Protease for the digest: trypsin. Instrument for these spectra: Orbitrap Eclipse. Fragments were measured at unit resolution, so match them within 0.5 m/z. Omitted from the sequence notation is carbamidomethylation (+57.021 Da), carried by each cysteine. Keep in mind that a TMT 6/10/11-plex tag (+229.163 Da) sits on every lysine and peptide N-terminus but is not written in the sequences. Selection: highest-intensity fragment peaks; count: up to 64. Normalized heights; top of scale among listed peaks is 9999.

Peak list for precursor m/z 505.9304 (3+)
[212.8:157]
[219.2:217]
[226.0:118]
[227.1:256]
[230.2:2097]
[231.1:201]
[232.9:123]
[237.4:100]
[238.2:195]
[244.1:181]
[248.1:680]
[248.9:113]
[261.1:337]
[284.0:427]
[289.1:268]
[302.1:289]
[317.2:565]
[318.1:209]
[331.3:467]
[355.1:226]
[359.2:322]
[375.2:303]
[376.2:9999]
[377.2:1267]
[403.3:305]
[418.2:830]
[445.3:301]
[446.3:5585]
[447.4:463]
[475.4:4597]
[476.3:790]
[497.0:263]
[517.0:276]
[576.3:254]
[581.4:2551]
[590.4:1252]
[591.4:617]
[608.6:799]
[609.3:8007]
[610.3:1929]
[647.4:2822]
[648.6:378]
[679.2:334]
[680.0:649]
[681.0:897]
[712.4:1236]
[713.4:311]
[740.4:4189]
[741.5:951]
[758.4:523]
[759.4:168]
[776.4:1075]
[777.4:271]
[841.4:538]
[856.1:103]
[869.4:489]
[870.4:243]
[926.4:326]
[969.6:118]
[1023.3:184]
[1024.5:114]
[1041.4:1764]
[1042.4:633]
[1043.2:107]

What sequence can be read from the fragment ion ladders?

Precursor m/z 505.9304 at 3+ works out to 1514.769 Da neutral mass.

y ions: C-terminus first, starting mass water plus a proton (19.018):
y1 376.2: +357.2 = K(+229.16)
y2 475.4: +99.2 = V
y3 590.4: +115.0 = D
y4 647.4: +57.0 = G
y5 776.4: +129.0 = E
Intact peptide (MH+) less the final y ion: 739.4 = unidentified residues

The b series goes from the N-terminus, and its starting value is a proton (1.007):
b1 317.2: +316.2 = S with the terminal +229.16
b2 446.3: +129.1 = E
b3 609.3: +163.0 = Y
b4 740.4: +131.1 = M
b5 869.4: +129.0 = E
b6 926.4: +57.0 = G
b7 1041.4: +115.0 = D
Final b -> MH+ less water: 456.4 = a gap (could be K(+229.16) + V, in either order)

We match the spectrum to SEYMEGDVK, calculated mass 1514.769 Da.

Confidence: 99%
Fragment matches:
289.1: a1
317.2: b1
376.2: y1
377.2: y1 isotope
418.2: a2
445.3: y6-H2O++
446.3: b2
447.4: b2 isotope
475.4: y2
476.3: y2 isotope
581.4: a3
590.4: y3
609.3: b3
610.3: b3 isotope
647.4: y4
648.6: y4 isotope
712.4: a4
740.4: b4
741.5: b4 isotope
758.4: y5-H2O
759.4: y5-H2O isotope
776.4: y5
777.4: y5 isotope
869.4: b5
870.4: b5 isotope
926.4: b6
1041.4: b7
1042.4: b7 isotope